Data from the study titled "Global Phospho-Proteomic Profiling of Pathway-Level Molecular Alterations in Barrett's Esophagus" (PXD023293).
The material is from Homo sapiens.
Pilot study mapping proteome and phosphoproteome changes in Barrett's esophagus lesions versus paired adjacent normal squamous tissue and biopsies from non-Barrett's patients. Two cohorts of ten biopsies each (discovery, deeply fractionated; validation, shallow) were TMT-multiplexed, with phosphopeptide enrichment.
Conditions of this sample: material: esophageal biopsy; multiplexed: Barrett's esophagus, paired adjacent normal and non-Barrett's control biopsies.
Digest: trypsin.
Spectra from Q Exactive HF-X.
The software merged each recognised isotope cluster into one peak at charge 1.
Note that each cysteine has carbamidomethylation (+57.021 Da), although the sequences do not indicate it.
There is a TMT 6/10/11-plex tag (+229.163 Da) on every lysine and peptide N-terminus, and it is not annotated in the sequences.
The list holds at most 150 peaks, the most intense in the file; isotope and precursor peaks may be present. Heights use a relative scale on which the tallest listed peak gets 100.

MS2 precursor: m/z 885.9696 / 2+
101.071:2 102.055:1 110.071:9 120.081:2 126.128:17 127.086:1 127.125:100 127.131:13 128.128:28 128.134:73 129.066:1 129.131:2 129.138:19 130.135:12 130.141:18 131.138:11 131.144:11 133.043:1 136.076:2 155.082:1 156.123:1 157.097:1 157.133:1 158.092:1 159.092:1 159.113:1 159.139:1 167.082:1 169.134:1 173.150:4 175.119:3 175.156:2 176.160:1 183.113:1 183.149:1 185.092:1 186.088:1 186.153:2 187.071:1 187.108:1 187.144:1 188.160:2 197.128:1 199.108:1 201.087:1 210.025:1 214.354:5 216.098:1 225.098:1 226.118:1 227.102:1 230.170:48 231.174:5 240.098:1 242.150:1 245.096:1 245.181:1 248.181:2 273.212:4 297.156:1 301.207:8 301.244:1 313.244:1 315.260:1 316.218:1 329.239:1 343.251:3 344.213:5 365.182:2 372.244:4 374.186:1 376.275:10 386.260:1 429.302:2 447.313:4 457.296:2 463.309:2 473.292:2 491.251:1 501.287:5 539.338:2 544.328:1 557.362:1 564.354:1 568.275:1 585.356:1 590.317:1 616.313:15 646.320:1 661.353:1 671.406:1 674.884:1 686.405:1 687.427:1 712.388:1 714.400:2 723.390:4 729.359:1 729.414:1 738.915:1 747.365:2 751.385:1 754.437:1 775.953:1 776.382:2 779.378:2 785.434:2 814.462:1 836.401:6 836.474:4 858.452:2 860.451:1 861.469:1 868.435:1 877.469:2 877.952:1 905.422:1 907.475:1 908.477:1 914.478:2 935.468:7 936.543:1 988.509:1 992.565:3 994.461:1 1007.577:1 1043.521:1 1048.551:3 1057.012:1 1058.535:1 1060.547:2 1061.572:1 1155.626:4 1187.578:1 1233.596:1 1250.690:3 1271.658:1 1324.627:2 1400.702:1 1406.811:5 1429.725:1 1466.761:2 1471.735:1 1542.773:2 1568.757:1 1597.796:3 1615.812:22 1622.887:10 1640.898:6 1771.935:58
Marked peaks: 723.390 y4, 836.474 y5, 992.565 y7, 1155.626 y8, 301.207 b1, 372.244 b2, 501.287 b3, 616.313 b4, 779.378 b5, 836.401 b6, 935.468 b7, 1048.551 b8, 273.212 a1, 473.292 a3, 751.385 a5, 907.475 a7, 687.427 int. IKTD, 102.055 immonium E, 136.076 immonium Y, 230.170 tag ion, 126.128 reporter ion, 127.125 reporter ion, 127.131 reporter ion, 128.128 reporter ion, 128.134 reporter ion, 129.131 reporter ion, 129.138 reporter ion, 130.135 reporter ion, 130.141 reporter ion, 131.138 reporter ion, 131.144 reporter ion, 231.174 tag ion M+1
Interpretation: AAEDYGVIKTDM
Certainty: high
Chemical formula: C72[13C]8H129N15[15N]2O25S
Theoretical neutral mass: 1769.9275 Da
Cleavages seen: 8 of 11